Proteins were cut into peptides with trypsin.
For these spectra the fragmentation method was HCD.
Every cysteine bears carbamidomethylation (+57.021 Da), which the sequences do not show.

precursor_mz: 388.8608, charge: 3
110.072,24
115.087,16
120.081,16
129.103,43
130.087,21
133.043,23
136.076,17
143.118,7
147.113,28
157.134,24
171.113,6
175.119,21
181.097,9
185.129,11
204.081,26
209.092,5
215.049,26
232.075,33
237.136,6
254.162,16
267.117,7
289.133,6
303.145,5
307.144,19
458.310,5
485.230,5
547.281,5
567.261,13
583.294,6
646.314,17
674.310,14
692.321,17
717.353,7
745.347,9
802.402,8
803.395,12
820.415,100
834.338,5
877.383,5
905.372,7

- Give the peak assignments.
  147.113 is y1 +K, 307.144 is y2 +C, 567.261 is y4 +PY, 820.415 is y6 +PR, 185.129 is b2 +IA, 129.103 is y1-H2O, 130.087 is y1-NH3, 289.133 is y2-H2O, 803.395 is y6-NH3, 157.134 is a2, 485.230 is int(ACPR), 674.310 is int(PRPYC), 133.043 is C(cam) immonium, 136.076 is Y immonium

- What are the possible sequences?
  IACPRPYCK
Estimated probability: 0.99

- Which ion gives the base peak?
  It is y6 at m/z 820.415: the last 6 residues (PRPYCK), charge 1+.